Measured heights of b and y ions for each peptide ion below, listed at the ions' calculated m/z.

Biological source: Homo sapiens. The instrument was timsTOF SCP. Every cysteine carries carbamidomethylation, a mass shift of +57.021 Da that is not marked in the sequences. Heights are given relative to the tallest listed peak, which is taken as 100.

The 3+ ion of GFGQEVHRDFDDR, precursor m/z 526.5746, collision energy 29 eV
290.146 48 y2
334.138 36 y5^2
390.177 25 b4
412.188 27 y6^2
530.252 48 y8^2
552.241 23 y4
594.773 94 y9^2
644.789 34 b11^2
658.803 32 y10^2
667.268 24 y5
687.313 100 y11^2
702.302 31 b12^2

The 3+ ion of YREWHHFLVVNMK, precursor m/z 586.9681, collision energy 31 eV
278.153 88 y2
320.172 68 b2
392.196 15 y3
449.214 65 b3
455.209 69 b6^2
491.265 59 y4
494.276 98 y8^2
528.744 83 b7^2
585.286 84 b8^2
590.333 65 y5
634.820 69 b9^2
684.354 100 b10^2
703.417 71 y6
741.375 59 b11^2
772.353 65 b5
850.486 79 y7
909.411 70 b6

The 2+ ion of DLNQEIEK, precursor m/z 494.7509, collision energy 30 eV
276.155 22 y2
389.239 88 y3
471.220 81 b4
518.282 66 y4
600.262 59 b5
646.341 41 y5
713.346 32 b6
760.384 100 y6

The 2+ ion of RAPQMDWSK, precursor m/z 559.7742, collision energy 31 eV
234.145 27 y2
325.198 32 b3
420.224 40 y3
453.257 36 b4
535.251 36 y4
584.297 29 b5
666.292 48 y5
699.324 100 b6
885.404 56 b7
962.440 20 y8
972.436 10 b8

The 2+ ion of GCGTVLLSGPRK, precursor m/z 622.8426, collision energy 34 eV
218.059 62 b2
275.081 44 b3
376.129 46 b4
457.288 51 y4
544.320 100 y5
588.281 13 b6
657.404 86 y6
701.365 40 b7
770.488 59 y7
869.557 21 y8
970.604 32 y9
1027.626 25 y10

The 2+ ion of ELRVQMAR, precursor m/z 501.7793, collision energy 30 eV
246.156 27 y2
377.197 57 y3
399.235 66 b3
498.303 46 b4
505.255 99 y4
604.324 100 y5
626.362 36 b5
757.403 47 b6
828.440 62 b7

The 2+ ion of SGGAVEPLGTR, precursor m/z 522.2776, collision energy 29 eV
273.119 23 b4
333.188 36 y3
372.188 39 b5
446.272 31 y4
501.230 25 b6
543.325 100 y5
672.367 60 y6
768.389 23 b9
771.436 47 y7
842.473 3 y8
899.495 36 y9

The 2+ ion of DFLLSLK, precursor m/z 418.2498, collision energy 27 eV
260.197 52 y2
263.103 67 b2
347.229 45 y3
376.187 36 b3
460.313 100 y4
573.397 65 y5
720.465 15 y6

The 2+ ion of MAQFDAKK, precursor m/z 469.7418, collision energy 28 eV
275.208 79 y2
346.245 73 y3
461.272 47 y4
478.212 60 b4
608.340 55 y5
736.399 100 y6
807.436 69 y7

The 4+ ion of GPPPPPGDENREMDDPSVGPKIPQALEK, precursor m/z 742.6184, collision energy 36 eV
252.134 80 b3
276.155 74 y2
349.187 43 b4
389.239 97 y3
446.240 52 b5
512.313 81 y9^2
543.293 54 b6
682.401 100 y13^2
685.388 44 y6
1023.620 38 y9
1062.541 32 y19^2
1080.641 78 y10
1261.613 48 y23^2

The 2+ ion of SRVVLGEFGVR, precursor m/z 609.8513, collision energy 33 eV
478.277 52 y4
555.361 30 b5
664.341 64 y6
741.425 48 b7
777.425 62 y7
945.515 55 b9
975.562 72 y9
1044.584 100 b10

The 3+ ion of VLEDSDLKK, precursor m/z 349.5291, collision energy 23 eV
275.208 100 y2
388.292 56 y3
474.256 85 y8^2
503.319 46 y4
590.351 50 y5
705.378 59 y6
834.420 77 y7

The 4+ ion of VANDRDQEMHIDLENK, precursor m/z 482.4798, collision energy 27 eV
261.156 66 y2
503.282 100 y4
618.309 54 y5
671.311 74 b6
712.815 68 b12^2
731.393 98 y6
868.452 26 y7
928.412 46 b8

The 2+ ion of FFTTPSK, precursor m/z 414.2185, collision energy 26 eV
234.145 22 y2
295.144 16 b2
331.198 100 y3
396.192 13 b3
432.245 17 y4
497.239 7 b4
533.293 94 y5
680.361 60 y6